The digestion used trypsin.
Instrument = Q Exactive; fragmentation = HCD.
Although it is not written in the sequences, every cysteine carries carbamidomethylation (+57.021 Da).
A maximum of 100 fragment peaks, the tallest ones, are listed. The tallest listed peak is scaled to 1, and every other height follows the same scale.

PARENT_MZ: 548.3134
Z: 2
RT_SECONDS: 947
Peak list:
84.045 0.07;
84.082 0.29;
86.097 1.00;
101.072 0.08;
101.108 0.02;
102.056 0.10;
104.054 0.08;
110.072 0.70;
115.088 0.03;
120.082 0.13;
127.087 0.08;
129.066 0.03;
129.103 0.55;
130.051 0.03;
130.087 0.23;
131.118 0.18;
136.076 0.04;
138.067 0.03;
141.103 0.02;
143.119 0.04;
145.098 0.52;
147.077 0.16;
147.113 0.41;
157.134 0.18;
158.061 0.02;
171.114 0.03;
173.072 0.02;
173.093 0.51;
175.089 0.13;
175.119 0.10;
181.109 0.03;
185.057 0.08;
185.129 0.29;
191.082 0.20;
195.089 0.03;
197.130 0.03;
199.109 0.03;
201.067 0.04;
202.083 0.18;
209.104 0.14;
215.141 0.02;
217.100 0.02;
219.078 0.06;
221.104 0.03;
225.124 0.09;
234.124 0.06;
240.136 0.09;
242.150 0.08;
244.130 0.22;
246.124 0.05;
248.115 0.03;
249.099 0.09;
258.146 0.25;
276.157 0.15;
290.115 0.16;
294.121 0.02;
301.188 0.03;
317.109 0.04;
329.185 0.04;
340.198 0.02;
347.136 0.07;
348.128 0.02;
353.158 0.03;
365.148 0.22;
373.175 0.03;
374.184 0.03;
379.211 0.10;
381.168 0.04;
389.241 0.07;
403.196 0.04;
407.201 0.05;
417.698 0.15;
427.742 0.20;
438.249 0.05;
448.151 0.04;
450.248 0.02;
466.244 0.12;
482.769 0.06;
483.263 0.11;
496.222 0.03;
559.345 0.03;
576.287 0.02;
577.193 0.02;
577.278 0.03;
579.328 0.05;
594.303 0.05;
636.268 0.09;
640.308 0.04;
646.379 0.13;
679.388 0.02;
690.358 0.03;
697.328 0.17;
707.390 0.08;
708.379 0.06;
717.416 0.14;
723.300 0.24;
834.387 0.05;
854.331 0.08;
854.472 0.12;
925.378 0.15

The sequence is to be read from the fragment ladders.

For the precursor at m/z 548.3134 in charge state 2+, the neutral mass is 1094.612 Da.

For the y series, read from the C-terminus and start from water plus a proton (19.018):
y1 147.113: +128.095 = K
y2 276.157: +129.044 = E
y3 389.241: +113.084 = L/I
y5 559.345: +170.104 = a gap consistent with A + V, or G + L/I
y6 646.379: +87.034 = S
y7 717.416: +71.037 = A
y8 854.472: +137.056 = H
The last y ion falls 241.15 short of MH+, which corresponds to a gap consistent with L/I + Q

b series (read from the N-terminus; start 1.007, a proton):
b2 242.150: +241.143 = a gap consistent with L/I + Q
b3 379.211: +137.061 = H
b4 450.248: +71.037 = A
b6 594.303: +144.055 = a gap consistent with G + S
b7 707.390: +113.087 = L/I
What remains between the final b ion and the whole peptide (MH+, less water)? 370.22 = an unread stretch

Between the cleavages of b 594.303 and y 559.345, by the precursor mass: 57.02 = G

These singly charged ions give only part of the sequence: [241.143]HASGLLEK. L stands for leucine or isoleucine, which have the same mass.

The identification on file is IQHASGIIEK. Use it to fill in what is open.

241.143 = IQ (calculated 241.143)
The peptide's calculated mass is 1094.608 Da.

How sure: 0.99
Ions assigned: 147.113 [y1] | 276.157 [y2] | 389.241 [y3] | 559.345 [y5] | 646.379 [y6] | 717.416 [y7] | 854.472 [y8] | 427.742 [y8²⁺] | 242.150 [b2] | 379.211 [b3] | 450.248 [b4] | 594.303 [b6] | 707.390 [b7] | 129.103 [y1-H2O] | 130.087 [y1-NH3] | 258.146 [y2-H2O] | 482.769 [y9-H2O²⁺] | 483.263 [y9-NH3²⁺] | 225.124 [b2-NH3] | 576.287 [b6-H2O] | 577.278 [b6-NH3] | 690.358 [b7-NH3] | 679.388 [a7] | 329.185 [int(ASGI)] | 353.158 [int(HASG)] | 84.045 [immonium E-H2O] | 84.082 [immonium K-NH3] | 86.097 [immonium L/I] | 101.072 [immonium Q] | 101.108 [immonium K] | 102.056 [immonium E] | 110.072 [immonium H]
Probably co-isolated: TAAMSGGDMEK, charge 2, m/z 549.24; its peaks: 173.093 [b2] | 244.130 [b3] | 407.201 [y3] | 636.268 [y6] | 723.300 [y7] | 925.378 [y9]